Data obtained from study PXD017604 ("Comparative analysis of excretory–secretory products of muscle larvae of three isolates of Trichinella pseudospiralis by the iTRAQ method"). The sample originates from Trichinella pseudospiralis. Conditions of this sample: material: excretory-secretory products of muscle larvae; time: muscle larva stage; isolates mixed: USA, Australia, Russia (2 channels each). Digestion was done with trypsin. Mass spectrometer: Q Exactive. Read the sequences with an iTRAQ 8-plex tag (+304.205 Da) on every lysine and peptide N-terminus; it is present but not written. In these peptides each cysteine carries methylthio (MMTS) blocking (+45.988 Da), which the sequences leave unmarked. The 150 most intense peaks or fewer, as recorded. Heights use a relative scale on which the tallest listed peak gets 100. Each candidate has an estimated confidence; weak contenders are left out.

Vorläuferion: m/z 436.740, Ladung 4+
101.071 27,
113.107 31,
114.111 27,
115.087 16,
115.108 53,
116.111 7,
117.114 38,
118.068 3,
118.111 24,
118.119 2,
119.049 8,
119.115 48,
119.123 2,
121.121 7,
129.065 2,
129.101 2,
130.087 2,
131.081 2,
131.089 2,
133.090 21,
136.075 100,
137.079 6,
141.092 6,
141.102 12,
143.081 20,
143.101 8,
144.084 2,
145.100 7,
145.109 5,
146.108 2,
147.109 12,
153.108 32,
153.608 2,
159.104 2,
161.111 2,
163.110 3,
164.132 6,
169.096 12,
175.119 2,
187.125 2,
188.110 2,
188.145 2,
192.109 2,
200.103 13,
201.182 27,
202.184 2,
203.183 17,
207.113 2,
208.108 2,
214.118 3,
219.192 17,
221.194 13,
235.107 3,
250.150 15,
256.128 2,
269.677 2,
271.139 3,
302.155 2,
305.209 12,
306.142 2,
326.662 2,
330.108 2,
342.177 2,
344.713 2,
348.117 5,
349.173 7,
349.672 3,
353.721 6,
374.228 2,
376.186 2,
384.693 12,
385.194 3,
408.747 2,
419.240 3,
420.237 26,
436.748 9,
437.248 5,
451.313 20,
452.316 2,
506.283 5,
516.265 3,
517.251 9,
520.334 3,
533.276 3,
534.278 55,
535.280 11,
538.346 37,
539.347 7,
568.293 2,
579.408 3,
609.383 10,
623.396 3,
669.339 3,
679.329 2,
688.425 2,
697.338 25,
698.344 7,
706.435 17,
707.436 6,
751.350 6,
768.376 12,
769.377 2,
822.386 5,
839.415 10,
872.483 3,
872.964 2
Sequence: N[Deamidated]NYAAAQPASK (probable) / NN[Deamidated]YAAAQPASK (outside chance)
Same sequence; the site is what is uncertain.
Elemental formula: C62[13C]14H122N20[15N]2O24
Explained intensity: 72%
Residues the ladder does not order: A6-Q7
Explained peaks, assuming the first: 451.31 is y1, 538.35 is y2, 269.68 is y2^2+, 609.38 is y3, 706.44 is y4, 353.72 is y4^2+, 420.24 is b1, 534.28 is b2, 697.34 is b3, 768.38 is b4, 839.42 is b5, 520.33 is y2-H2O, 688.43 is y4-H2O, 344.71 is y4-H2O^2+, 408.75 is y5-H2O^2+, 516.27 is b2-H2O, 517.25 is b2-NH3, 679.33 is b3-H2O, 751.35 is b4-NH3, 822.39 is b5-NH3, 506.28 is a2, 669.34 is a3, 115.09 is AA-CO internal, 141.10 is PA-CO internal, 143.08 is AA internal, 169.10 is PA internal, 200.10 is AQ internal, 207.11 is YA-CO internal, 214.12 is AAA internal, 235.11 is YA internal, 256.13 is PAS internal, 271.14 is AAQ internal, 306.14 is YAA internal, 342.18 is AAAQ internal, 101.07 is imm Q, 136.08 is imm Y, 305.21 is tag ion, 113.11 is reporter ion, 114.11 is reporter ion, 115.11 is reporter ion, 116.11 is reporter ion, 117.11 is reporter ion, 118.11 is reporter ion, 118.12 is reporter ion, 119.12 is reporter ion, 121.12 is reporter ion, 137.08 is imm Y iso1, 144.08 is AA internal iso1, 452.32 is y1 iso1, 535.28 is b2 iso1, 539.35 is y2 iso1, 698.34 is b3 iso1, 707.44 is y4 iso1, 769.38 is b4 iso1